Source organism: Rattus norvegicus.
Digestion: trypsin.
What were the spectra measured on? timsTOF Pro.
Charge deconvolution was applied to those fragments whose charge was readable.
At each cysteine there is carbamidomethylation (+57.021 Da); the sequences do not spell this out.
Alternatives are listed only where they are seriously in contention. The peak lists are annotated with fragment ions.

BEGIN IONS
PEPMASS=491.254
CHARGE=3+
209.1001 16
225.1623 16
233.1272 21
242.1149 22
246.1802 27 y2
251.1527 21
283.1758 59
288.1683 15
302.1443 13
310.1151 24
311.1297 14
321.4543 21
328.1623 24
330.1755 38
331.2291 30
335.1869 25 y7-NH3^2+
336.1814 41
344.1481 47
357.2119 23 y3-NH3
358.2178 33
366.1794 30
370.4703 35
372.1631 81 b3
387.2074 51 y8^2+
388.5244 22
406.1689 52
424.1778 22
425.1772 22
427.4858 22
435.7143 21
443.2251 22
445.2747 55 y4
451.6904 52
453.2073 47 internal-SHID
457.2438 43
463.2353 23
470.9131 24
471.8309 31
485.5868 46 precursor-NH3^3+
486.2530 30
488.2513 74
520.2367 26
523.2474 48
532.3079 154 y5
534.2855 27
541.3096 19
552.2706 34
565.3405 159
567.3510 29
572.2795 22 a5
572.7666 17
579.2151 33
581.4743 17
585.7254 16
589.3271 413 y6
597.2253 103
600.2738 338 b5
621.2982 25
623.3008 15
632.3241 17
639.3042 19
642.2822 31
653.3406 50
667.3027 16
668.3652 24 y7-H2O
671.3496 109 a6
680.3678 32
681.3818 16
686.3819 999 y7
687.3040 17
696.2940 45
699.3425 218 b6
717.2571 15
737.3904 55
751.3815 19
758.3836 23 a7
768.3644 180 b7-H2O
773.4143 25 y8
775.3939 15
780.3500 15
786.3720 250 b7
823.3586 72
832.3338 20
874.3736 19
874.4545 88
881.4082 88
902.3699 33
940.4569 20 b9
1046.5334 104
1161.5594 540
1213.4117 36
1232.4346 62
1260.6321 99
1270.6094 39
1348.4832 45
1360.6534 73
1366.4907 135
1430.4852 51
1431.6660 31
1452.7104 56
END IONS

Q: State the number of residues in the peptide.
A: 14 residues in total.

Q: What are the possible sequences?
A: FSHIDVSPGSAQVK
Probability correct: 0.99
Alternative assignments: nothing close